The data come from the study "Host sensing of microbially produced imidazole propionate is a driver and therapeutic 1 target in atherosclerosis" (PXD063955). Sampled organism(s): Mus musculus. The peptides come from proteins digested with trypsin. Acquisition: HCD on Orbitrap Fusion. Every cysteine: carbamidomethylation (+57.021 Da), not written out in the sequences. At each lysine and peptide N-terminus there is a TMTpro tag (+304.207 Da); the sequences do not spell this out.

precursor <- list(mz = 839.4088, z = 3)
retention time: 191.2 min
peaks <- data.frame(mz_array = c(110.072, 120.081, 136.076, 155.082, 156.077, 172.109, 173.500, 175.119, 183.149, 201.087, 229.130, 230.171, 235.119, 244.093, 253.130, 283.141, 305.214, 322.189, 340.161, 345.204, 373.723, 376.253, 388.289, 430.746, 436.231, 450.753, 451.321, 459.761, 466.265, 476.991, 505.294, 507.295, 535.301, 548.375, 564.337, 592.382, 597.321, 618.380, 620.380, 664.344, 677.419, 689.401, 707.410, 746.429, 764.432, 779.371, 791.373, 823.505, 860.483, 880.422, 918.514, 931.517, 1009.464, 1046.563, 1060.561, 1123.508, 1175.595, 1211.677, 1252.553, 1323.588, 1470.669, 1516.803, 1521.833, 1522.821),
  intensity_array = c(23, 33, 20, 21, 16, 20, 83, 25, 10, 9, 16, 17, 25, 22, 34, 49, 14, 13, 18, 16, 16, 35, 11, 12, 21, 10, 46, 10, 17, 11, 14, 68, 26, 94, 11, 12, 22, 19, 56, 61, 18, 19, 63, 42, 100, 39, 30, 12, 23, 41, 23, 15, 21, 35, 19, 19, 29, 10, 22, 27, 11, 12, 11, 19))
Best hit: AMLSGPGQFAENETN(+0.98)EVNFR (very high)
PTMs: deamidation on N15
Molecular formula: C102[13C]7H167N27[15N]2O37S
Error: +2.9 ppm
Share of listed intensity explained: 55%
Organism: Mus musculus
Observed mass: 2515.205 Da
Fragment annotation:
120.081 imm. F
155.082 internal GP
175.119 y1
201.087 internal AE
244.093 internal EN
283.141 internal PGQ
305.214 intact tag
322.189 y2
340.161 internal GPGQ
376.253 b1
436.231 y3
507.295 b2
535.301 y4
592.382 a3
620.380 b3
664.344 y5
689.401 b4-18
707.410 b4
746.429 b5-18
764.432 b5
779.371 y6
880.422 y7
918.514 b7
1009.464 y8
1046.563 b8
1123.508 y9
1252.553 y10
1323.588 y11
1470.669 y12